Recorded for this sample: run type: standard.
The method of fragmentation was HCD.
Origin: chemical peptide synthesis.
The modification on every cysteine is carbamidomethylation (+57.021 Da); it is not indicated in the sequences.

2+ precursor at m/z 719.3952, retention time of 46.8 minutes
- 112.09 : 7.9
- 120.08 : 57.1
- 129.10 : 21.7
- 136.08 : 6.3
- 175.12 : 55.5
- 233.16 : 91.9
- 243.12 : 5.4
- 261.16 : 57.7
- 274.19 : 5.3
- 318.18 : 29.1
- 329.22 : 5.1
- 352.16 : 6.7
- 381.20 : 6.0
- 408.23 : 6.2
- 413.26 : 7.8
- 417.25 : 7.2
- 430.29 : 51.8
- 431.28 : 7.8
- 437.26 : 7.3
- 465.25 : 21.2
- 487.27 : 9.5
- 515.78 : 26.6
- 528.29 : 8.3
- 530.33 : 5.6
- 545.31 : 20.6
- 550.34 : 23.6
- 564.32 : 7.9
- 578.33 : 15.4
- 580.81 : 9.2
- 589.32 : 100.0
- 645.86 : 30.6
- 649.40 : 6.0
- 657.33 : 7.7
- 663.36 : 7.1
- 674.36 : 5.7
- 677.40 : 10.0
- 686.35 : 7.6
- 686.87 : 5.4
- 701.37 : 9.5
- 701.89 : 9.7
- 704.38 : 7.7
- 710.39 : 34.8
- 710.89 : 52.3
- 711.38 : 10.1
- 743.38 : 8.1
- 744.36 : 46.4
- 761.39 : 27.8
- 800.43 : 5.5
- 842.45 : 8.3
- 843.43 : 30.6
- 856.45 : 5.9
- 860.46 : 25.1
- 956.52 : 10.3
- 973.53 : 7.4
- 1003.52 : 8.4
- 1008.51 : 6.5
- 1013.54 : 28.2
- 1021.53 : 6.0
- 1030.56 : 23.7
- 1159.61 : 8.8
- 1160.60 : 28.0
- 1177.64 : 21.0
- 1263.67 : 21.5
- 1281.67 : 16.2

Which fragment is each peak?
y(10)^2+ = 589.32; a(2) = 233.16; b(2) = 261.16; imm(F) = 120.08; y(1) = 175.12; parent-NH3^2+ = 710.89; y(3) = 430.29; y(6)-NH3 = 744.36; parent-H2O^2+ = 710.39; y(7)-NH3 = 843.43; y(11)^2+ = 645.86; int LFG = 318.18; y(9)-NH3 = 1013.54; y(10)-NH3 = 1160.60; y(6) = 761.39; y(9)^2+ = 515.78; y(7) = 860.46; y(9) = 1030.56; a(5) = 550.34; b(11) = 1263.67; b(4) = 465.25; y(10) = 1177.64; y(4) = 545.31; b(5) = 578.33; y(8)-NH3 = 956.52; b(6) = 677.40; y(8)^2+ = 487.27; y(10)-NH3^2+ = 580.81; y(10)-H2O = 1159.61; y(4)-NH3 = 528.29; y(7)-H2O = 842.45; y(6)-H2O = 743.38; imm(R-NH3) = 112.09; y(3)-NH3 = 413.26; y(5)-NH3 = 657.33; y(8) = 973.53; a(4) = 437.26; int FGLV = 417.25; b(9) = 1008.51; b(3) = 408.23; y(6)^2+ = 381.20; a(6) = 649.40; y(5) = 674.36

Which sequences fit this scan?
1) FLFGLVSEDVRR (confidence 0.99)

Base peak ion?
m/z 589.32, ion y(10)^2+, the last 10 residues (FGLVSEDVRR), charge 2+.

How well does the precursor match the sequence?
The calculated m/z is 719.3961, so the error is -1.2 ppm.

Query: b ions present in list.
b2, b3, b4, b5, b6, b9 and b11.